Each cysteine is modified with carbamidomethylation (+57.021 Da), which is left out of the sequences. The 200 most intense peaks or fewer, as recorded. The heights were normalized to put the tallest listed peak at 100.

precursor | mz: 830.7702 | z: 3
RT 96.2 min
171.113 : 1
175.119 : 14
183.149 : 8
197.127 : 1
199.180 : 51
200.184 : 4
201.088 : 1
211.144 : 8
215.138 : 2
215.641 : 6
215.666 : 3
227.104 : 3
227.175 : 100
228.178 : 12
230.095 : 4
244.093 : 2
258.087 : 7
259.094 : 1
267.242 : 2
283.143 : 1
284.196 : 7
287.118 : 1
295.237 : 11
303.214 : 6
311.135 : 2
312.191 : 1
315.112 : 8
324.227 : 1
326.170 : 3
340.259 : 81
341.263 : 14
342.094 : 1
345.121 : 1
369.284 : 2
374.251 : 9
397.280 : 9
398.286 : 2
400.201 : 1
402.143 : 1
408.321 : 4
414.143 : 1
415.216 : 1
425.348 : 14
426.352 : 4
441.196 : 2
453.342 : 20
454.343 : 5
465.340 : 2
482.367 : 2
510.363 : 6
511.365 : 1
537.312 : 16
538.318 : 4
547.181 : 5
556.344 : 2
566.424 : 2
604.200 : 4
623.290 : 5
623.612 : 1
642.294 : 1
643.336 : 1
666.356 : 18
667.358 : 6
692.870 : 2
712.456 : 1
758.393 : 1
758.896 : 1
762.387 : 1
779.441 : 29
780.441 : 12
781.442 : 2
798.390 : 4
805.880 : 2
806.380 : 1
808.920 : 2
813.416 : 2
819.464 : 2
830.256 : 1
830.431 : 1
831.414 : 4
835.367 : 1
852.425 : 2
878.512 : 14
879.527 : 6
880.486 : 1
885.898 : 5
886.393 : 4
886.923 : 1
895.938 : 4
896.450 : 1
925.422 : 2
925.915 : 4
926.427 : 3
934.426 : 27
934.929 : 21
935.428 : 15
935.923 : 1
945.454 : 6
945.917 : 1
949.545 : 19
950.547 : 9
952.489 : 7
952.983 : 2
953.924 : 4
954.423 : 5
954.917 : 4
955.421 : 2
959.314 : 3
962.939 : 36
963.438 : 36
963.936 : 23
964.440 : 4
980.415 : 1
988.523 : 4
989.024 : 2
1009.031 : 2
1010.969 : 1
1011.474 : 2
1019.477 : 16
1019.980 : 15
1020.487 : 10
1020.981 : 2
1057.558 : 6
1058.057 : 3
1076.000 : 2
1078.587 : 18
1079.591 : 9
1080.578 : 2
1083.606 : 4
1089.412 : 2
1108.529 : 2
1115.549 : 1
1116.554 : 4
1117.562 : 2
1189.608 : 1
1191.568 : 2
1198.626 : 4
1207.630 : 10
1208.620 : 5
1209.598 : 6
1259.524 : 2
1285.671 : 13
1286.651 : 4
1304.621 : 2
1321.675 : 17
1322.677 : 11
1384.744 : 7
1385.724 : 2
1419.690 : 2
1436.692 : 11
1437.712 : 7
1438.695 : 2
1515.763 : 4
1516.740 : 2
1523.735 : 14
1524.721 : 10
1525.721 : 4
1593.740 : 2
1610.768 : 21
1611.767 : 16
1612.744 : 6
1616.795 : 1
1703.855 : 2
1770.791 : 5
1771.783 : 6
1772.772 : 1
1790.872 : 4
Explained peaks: 175.119 = y1 | 303.214 = y2 | 374.251 = y3 | 537.312 = y4 | 666.356 = y5 | 779.441 = y6 | 878.512 = y7 | 949.545 = y8 | 1078.587 = y9 | 1207.630 = y10 | 1321.675 = y11 | 1436.692 = y12 | 1523.735 = y13 | 1610.768 = y14 | 805.880 = y14^2 | 1770.791 = y15 | 885.898 = y15^2 | 934.426 = y16^2 | 962.939 = y17^2 | 1019.477 = y18^2 | 227.175 = b2 | 340.259 = b3 | 453.342 = b4 | 566.424 = b5 | 1189.608 = y10-18 | 1593.740 = y14-17 | 925.422 = y16-18^2 | 925.915 = y16-17^2 | 953.924 = y17-18^2 | 954.423 = y17-17^2 | 1010.969 = y18-17^2 | 199.180 = a2 | 425.348 = a4 | 171.113 = int IG | 201.088 = int EA | 244.093 = int NE | 259.094 = int EE | 284.196 = int IIG | 315.112 = int GPC | 345.121 = int PCS | 397.280 = int LIIG | 402.143 = int GPCS | 547.181 = int PCSSD | 200.184 = a2+i | 228.178 = b2+i | 341.263 = b3+i | 398.286 = int LIIG+i | 426.352 = a4+i | 454.343 = b4+i | 538.318 = y4+i | 667.358 = y5+i | 780.441 = y6+i | 781.442 = y6+2i | 806.380 = y14^2+i | 886.393 = y15^2+i | 934.929 = y16^2+i | 935.428 = y16^2+2i | 935.923 = y16^2+3i | 950.547 = y8+i | 954.917 = y17-17^2+i | 955.421 = y17-17^2+2i | 963.438 = y17^2+i | 963.936 = y17^2+2i | 964.440 = y17^2+3i | 1011.474 = y18-17^2+i | 1019.980 = y18^2+i | 1020.487 = y18^2+2i | 1020.981 = y18^2+3i | 1079.591 = y9+i | 1322.677 = y11+i | 1611.767 = y14+i | 1771.783 = y15+i | 1772.772 = y15+2i
Match: LLLIIGPCSSDNEEAVLEYAKR, probability 0.99
Modifications: only the fixed ones
Mass error: +2.1 ppm
Cleavages seen: 20 of 21
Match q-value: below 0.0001
Stretches of unproven order: none

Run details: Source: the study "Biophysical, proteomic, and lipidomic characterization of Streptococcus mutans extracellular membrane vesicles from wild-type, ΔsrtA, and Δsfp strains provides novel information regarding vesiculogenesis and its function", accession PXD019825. The sample was prepared from Streptococcus mutans serotype C. Experimental condition: material: cytoplasmic membrane; medium: Terleckyj defined medium; genotype: srtA deletion. Digest: trypsin. Instrument | Q Exactive HF.